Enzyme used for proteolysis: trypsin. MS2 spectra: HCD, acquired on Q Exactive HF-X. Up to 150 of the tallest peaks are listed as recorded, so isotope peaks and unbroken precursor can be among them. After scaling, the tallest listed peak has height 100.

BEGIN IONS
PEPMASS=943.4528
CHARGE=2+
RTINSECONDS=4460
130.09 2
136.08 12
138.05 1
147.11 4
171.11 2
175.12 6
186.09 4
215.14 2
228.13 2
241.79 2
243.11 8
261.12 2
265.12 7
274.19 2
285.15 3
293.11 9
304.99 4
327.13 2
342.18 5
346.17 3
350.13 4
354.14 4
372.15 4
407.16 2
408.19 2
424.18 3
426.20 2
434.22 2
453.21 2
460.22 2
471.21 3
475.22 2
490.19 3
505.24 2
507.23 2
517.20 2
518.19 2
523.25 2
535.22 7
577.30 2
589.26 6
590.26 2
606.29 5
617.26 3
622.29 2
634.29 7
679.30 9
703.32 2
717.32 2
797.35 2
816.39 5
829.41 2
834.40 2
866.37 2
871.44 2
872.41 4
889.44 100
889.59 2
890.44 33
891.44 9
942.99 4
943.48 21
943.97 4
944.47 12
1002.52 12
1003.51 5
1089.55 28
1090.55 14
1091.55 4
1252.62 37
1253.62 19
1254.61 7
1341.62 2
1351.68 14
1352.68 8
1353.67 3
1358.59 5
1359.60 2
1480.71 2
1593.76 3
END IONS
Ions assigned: -
Proposed sequence: none found
Measured neutral mass: 1884.891 Da